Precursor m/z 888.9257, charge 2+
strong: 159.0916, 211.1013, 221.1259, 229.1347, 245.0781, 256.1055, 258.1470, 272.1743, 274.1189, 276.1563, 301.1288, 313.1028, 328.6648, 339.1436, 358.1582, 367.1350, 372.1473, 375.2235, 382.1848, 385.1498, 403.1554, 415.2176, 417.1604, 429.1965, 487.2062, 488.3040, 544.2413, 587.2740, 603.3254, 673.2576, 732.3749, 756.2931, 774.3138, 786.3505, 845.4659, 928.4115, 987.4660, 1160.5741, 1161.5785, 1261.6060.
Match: ESWLTGEEIEDIVEK (0.99)
Monoisotopic mass: 1775.8465 Da
Precursor error: -5.4 ppm
Share of listed intensity explained: 64%
Bond coverage: 9 of 14
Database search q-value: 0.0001
Protein's organism: Rattus norvegicus
Neutral mass: 1775.837 Da
Explained peaks: 159.09 W immonium, 245.08 int. ED, 256.11 int. SW-H2O, 258.15 y2-H2O, 274.12 int. SW, 276.16 y2, 358.16 int. IED, 375.22 y3, 385.15 b3-H2O, 403.16 b3, 417.16 int. TGEE, 429.20 int. GEEI, 488.30 y4, 603.33 y5, 732.37 y6, 845.47 y7, 1160.57 y10, 1161.58 y10 M+1, 1261.61 y11

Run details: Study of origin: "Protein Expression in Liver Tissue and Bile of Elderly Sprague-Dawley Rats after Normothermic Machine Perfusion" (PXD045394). Source organism: Rattus norvegicus. Recorded for this sample: strain: Sprague-Dawley; material: liver tissue. Proteins were subjected to digestion with trypsin. These spectra were measured on impact II.